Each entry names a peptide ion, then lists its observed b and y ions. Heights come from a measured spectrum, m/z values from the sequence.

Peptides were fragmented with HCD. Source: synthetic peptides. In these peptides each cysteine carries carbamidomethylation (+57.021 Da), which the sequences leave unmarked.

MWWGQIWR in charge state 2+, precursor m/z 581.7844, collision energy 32
175.1190/6 <y1>
318.1271/25 <b2>
361.1983/6 <y2>
474.2823/4 <y3>
602.3409/4 <y4>
659.3624/45 <y5>
845.4417/100 <y6>
1031.5210/12 <y7>

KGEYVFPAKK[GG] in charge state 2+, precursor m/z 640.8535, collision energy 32
186.1237/7 <b2>
261.1557/47 <y1>
315.1663/12 <b3>
389.2507/35 <y2>
460.2878/11 <y3>
478.2296/11 <b4>
557.3406/100 <y4>
577.2980/26 <b5>
704.4090/65 <y5>
724.3665/38 <b6>
803.4774/20 <y6>
892.4564/18 <b8>
966.5407/14 <y7>
1020.5513/16 <b9>
1095.5834/9 <y8>
1152.6047/23 <y9>

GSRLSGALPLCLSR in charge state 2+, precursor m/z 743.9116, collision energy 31
145.0608/8 <b2>
175.1190/51 <y1>
262.1510/8 <y2>
301.1619/38 <b3>
375.2350/8 <y3>
414.2459/11 <b4>
420.2403/14 <b9(2+)>
476.7823/4 <b10(2+)>
501.2780/7 <b5>
535.2657/6 <y4>
556.7977/9 <b11(2+)>
629.3365/17 <b7>
656.8557/3 <b13(2+)>
671.8848/10 <y12(2+)>
742.4206/89 <b8>
745.4025/100 <y6>
858.4866/26 <y7>
929.5237/11 <y8>
952.5574/27 <b10>
986.5452/40 <y9>
1073.5771/67 <y10>
1112.5881/14 <b11>
1186.6613/58 <y11>
1225.6721/11 <b12>
1312.7042/22 <b13>

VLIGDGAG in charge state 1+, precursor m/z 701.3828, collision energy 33
147.0764/5 <y2>
204.0979/9 <y3>
213.1598/100 <b2>
319.1248/6 <y4>
326.2438/7 <b3>
376.1463/19 <y5>
383.2653/5 <b4>
489.2303/32 <y6>
498.2922/5 <b5>
555.3137/2 <b6>
602.3144/4 <y7>
626.3508/3 <b7>